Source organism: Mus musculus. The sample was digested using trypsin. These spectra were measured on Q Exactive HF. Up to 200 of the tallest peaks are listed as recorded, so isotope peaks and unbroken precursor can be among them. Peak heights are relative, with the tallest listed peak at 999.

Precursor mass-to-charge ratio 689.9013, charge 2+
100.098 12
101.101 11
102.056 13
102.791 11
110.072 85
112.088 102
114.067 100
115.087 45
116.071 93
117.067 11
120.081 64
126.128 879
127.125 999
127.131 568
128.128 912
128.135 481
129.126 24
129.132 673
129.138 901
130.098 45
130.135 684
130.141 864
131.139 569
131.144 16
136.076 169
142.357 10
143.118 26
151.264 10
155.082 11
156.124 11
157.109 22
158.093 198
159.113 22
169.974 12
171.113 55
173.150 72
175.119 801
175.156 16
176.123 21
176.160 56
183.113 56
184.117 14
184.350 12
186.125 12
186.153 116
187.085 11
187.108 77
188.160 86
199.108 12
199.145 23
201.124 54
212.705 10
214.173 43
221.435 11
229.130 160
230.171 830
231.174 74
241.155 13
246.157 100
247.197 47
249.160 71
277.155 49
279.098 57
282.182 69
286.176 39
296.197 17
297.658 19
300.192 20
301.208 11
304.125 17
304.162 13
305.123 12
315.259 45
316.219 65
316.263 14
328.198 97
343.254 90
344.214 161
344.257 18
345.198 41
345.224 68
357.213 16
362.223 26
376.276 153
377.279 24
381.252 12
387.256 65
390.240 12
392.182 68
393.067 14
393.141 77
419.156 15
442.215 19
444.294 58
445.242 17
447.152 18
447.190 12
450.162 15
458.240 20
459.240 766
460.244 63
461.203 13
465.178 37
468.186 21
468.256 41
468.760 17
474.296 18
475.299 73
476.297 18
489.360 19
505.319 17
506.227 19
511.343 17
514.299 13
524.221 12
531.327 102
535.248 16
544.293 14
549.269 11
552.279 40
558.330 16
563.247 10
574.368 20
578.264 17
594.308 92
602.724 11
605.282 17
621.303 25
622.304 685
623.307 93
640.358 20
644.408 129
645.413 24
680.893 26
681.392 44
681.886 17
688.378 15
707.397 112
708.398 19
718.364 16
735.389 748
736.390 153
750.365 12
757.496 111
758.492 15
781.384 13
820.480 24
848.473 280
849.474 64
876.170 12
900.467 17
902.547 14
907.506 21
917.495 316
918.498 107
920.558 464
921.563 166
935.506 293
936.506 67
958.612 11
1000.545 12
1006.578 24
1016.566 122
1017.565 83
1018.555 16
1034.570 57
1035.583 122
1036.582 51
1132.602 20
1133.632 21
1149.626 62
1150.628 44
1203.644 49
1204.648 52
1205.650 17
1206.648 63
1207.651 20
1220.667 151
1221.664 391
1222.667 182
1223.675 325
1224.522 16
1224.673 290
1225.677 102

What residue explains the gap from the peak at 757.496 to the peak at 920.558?
The two peaks differ by 163.062; this matches tyrosine (Y), residue mass 163.063.

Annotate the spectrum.
y(1) +R 175.119, y(2) +A 246.157, y(3) +V 345.224, y(4) +V 444.294, y(5) +S 531.327, y(6) +I 644.408, y(7) +I 757.496, y(8) +Y 920.558, y(9) +D 1035.583, b(1) +(tmt)-N 344.214, b(2) +D 459.240, b(3) +Y 622.304, b(4) +I 735.389, b(5) +I 848.473, b(6) +S 935.506, b(7) +V 1034.570, y(1)-H2O 157.109, y(1)-NH3 158.093, y(2)-NH3 229.130, y(3)-NH3 328.198, y(5)-NH3 514.299, y(8)-H2O 902.547, y(9)-NH3 1018.555, b(2)-NH3 442.215, b(3)-NH3 605.282, b(4)-NH3 718.364, b(6)-H2O 917.495, b(7)-H2O 1016.566, a(1) 316.219, a(3) 594.308, a(4) 707.397, a(5) 820.480, a(6) 907.506, a(7) 1006.578, precursor-H2O²⁺ 680.893, precursor-NH3²⁺ 681.392, VA-CO internal 143.118, SV-CO internal 159.113, VA internal 171.113, IS-H2O internal 183.113, SV internal 187.108, VV internal 199.145, IS internal 201.124, YI-CO internal 249.160, YI internal 277.155, DY internal 279.098, ISV-H2O internal 282.182, SVV internal 286.176, ISV internal 300.192, SVVA internal 357.213, YII internal 390.240, DYI internal 392.182, immonium R-NH3 112.088, immonium Y 136.076, tag ion 230.171, tag reporter 126.128, tag reporter 127.125, tag reporter 127.131, tag reporter 128.128, tag reporter 128.135, tag reporter 129.126, tag reporter 129.132, tag reporter 129.138, tag reporter 130.135, tag reporter 130.141, tag reporter 131.139, tag reporter 131.144, y(1) M+1 176.123, IS-H2O internal M+1 184.117, tag ion M+1 231.174, b(2) M+1 460.244, b(3) M+1 623.307, y(6) M+1 645.413, a(4) M+1 708.398, b(4) M+1 736.390, b(5) M+1 849.474, b(6)-H2O M+1 918.498, y(8) M+1 921.563, b(6) M+1 936.506, b(7)-H2O M+1 1017.565, y(9) M+1 1036.582

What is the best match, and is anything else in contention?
{"(tmt)-NDYIISVVAR": 0.99}

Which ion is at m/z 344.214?
Assignment for m/z 344.214: b(1), i.e. the first residue (N), charge 1+.

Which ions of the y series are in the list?
y1, y2, y3, y4, y5, y6, y7, y8 and y9.